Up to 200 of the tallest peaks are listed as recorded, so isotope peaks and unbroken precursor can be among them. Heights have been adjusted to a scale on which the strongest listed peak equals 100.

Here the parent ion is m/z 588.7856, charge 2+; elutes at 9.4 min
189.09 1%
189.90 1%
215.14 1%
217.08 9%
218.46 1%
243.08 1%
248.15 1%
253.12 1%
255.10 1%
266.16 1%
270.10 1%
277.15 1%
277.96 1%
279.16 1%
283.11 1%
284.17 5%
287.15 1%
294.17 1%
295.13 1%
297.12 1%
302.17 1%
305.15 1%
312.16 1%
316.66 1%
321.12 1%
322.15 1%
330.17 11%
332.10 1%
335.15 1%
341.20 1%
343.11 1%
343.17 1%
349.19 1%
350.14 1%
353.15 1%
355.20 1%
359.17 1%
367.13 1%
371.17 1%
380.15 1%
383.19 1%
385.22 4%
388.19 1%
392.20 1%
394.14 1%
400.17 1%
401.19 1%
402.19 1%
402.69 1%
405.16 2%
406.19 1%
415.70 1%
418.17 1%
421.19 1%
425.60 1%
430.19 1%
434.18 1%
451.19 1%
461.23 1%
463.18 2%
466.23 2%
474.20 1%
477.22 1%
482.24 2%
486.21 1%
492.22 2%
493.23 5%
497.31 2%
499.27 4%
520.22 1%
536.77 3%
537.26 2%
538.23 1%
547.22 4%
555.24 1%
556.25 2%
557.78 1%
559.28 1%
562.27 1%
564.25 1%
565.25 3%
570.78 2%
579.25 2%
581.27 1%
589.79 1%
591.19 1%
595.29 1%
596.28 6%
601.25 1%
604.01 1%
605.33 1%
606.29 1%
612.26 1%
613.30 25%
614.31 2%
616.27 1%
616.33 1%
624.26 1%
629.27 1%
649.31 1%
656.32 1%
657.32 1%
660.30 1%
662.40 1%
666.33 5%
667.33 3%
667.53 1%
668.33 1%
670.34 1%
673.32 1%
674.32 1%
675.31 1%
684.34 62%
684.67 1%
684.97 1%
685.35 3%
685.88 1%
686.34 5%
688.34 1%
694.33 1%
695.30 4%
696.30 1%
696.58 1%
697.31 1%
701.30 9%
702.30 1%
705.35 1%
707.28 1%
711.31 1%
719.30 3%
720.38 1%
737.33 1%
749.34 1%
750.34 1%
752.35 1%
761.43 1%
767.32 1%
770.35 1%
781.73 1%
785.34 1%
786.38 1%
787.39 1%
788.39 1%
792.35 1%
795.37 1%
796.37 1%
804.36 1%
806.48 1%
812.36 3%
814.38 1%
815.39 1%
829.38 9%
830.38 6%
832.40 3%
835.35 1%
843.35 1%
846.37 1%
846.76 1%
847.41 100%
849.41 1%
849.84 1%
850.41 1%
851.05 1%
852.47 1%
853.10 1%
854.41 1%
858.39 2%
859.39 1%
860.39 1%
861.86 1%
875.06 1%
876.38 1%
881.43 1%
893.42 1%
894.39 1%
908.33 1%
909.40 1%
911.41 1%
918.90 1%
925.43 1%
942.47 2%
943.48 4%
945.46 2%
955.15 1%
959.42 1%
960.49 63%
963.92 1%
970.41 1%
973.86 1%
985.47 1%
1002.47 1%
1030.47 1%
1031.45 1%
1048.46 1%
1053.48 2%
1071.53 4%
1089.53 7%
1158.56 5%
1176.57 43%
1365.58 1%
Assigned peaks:
284.17: y2 +HK
385.22: y3 +T
499.27: y4 +N
613.30: y5 +N
684.34: y6 +A
847.41: y7 +Y
960.49: y8 +I
1089.53: y9 +E
217.08: b2 +SE
330.17: b3 +I
493.23: b4 +Y
792.35: b7 +ANN
1030.47: b9 +TH
482.24: y4-NH3
595.29: y5-H2O
596.28: y5-NH3
666.33: y6-H2O
942.47: y8-H2O
1071.53: y9-H2O
660.30: b6-H2O
876.38: b8-NH3
302.17: a3
1176.57: parent
277.15: IY internal
353.15: NTH internal
406.19: EIY internal
614.31: y5 isotope
685.35: y6 isotope
First choice: SEIYANNTHK (99%)
Chemical formula: C50H77N15O18; Calculated mass: 1175.5571 Da; Share of listed intensity explained: 69%; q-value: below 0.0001; Source protein: Phosphate acetyltransferase (SAMN05444388_10446, A0A1M5M4L0); Location: 330-339; Organism: Flavobacterium johnsoniae; Measured neutral mass: 1175.557 Da; Order not shown by the fragments: none

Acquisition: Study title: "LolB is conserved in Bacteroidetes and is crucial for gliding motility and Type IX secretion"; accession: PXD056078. The sample was prepared from Flavobacterium johnsoniae. Digest: trypsin. Note that the instrument was timsTOF Pro.